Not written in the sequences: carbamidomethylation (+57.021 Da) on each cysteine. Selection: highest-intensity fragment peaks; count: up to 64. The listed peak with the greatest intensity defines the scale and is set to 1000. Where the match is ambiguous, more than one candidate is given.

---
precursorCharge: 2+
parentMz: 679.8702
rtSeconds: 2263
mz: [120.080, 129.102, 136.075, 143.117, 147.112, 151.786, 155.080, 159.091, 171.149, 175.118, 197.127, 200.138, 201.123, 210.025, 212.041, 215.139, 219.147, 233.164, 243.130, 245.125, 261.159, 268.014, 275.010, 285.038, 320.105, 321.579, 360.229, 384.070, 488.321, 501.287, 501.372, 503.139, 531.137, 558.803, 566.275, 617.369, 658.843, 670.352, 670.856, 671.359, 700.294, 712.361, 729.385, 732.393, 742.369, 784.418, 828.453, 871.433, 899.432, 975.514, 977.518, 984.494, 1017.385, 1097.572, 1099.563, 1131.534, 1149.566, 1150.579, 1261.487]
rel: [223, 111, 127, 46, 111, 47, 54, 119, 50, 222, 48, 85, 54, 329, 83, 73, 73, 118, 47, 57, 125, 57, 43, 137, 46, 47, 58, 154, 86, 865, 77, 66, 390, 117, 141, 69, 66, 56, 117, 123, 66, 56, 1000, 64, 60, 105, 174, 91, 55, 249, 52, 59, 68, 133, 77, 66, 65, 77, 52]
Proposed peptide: LEDLRDEILSR - very strong
Modified residues: none
Formula: C57H99N17O21
Intensity explained: 30%
Cleavages seen: 8 of 10
Source protein: Myosin-3 (myo-3, P12844)
Protein positions: 786-796
Explained peaks:
| m/z | ion |
|---|---|
| 175.118 | y1+ |
| 215.139 | a2+ |
| 243.130 | b2+ |
| 245.125 | y2-NH3+ |
| 488.321 | y4+ |
| 501.287 | y8++ |
| 558.803 | y9++ |
| 617.369 | y5+ |
| 670.856 | p-H2O++ |
| 671.359 | p-NH3++ |
| 732.393 | y6+ |
| 742.369 | b6+ |
| 871.433 | b7+ |
| 984.494 | b8+ |
| 1097.572 | b9+ |
| 1099.563 | y9-NH3+ |

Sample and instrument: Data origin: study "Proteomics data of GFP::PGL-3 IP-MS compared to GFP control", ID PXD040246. In terms of species, the sample is from Caenorhabditis elegans. Conditions of this sample: material: embryos; treatment: heat stress (26 °C); extract: GFP-Trap immunoprecipitation. Proteins were proteolysed with trypsin. Peptides were fragmented with HCD and the spectra were recorded on Orbitrap Exploris 480.